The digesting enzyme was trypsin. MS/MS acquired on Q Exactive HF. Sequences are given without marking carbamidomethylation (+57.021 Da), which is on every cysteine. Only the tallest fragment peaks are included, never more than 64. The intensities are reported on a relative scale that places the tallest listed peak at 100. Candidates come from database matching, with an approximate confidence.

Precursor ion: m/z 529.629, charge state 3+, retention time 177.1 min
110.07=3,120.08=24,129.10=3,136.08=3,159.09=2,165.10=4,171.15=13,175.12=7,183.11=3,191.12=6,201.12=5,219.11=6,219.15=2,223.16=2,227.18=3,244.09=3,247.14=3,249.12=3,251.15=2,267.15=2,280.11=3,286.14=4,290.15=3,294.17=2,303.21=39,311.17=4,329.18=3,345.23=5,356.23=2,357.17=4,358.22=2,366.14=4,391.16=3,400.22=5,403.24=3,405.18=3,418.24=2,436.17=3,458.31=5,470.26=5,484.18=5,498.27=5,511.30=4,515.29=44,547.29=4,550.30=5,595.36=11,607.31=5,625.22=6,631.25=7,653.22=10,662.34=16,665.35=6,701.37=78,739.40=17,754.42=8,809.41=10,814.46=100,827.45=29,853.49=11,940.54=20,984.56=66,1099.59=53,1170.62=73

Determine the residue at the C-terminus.
Arginine, written R.

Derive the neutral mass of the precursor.
1585.865 Da, found by subtracting 1.00728 from the m/z and multiplying the difference by 3.

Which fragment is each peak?
y1 +R 175.12, y2 +K 303.21, y3 +D 418.24, y4 +P 515.29, y5 +W 701.37, y6 +L 814.46, y8 +GI 984.56, y9 +D 1099.59, y9 2+ 550.30, y10 +A 1170.62, y4-NH3 498.27, a2 171.15, FA-CO internal 191.12, FA internal 219.11, VF-CO internal 219.15, IL internal 227.18, ADG internal 244.09, VF internal 247.14, DGI internal 286.14, FAA internal 290.15, FAAD internal 405.18, imm. F 120.08, imm. W 159.09

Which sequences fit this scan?
VVFAADGILWPDKR
Assignment confidence: 99%